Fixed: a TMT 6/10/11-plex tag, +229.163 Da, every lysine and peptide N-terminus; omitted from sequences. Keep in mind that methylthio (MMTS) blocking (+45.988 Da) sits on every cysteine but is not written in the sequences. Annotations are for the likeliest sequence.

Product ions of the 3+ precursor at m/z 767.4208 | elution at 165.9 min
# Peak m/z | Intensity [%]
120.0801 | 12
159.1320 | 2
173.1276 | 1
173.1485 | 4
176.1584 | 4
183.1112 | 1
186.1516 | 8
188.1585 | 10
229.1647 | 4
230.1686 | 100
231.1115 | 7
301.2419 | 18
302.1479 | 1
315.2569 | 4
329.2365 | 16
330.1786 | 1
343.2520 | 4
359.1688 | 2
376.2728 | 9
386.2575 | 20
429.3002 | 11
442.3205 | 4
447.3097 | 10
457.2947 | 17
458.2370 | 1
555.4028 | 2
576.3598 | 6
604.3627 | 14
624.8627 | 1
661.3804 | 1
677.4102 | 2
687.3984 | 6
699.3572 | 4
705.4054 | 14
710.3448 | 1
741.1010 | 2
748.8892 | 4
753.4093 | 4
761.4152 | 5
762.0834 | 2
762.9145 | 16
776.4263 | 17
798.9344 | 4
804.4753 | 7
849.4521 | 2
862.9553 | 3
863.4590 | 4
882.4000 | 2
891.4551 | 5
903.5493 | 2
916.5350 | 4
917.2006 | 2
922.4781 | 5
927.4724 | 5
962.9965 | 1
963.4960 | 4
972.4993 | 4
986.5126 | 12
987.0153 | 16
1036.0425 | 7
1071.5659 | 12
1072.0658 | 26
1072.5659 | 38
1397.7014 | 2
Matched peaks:
m/z 230.1686: tag ion
m/z 386.2575: b2
m/z 301.2419: a1
m/z 776.4263: y5
m/z 457.2947: b3
m/z 329.2365: b1
m/z 987.0153: y14 2+ isotope
m/z 762.9145: b10 2+
m/z 604.3627: b4
m/z 705.4054: b5
m/z 986.5126: y14 2+
m/z 120.0801: imm F
m/z 429.3002: a3
m/z 447.3097: y2
m/z 376.2728: y1
m/z 804.4753: b6
m/z 576.3598: y3
m/z 687.3984: b5-H2O
m/z 761.4152: p-H2O 3+
m/z 922.4781: y12 2+
m/z 891.4551: y6
m/z 927.4724: b13 2+
m/z 699.3572: y8 2+
m/z 863.4590: b12 2+ isotope
m/z 748.8892: y9 2+
m/z 862.9553: b12 2+
m/z 903.5493: b7
m/z 1397.7014: y8
m/z 677.4102: a5
m/z 962.9965: b14 2+
m/z 624.8627: y7 2+
Call: VGAFTVVCKDAEEAK, confident
Formula: C93[13C]12H173N20[15N]3O29S2; Error: -5.2 ppm; Explained intensity: 68%; Neutral mass: 2299.241 Da

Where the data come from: The study covers Mus musculus and Rattus norvegicus. Protease for the digest: trypsin. Mass spectrometer used: Q Exactive HF.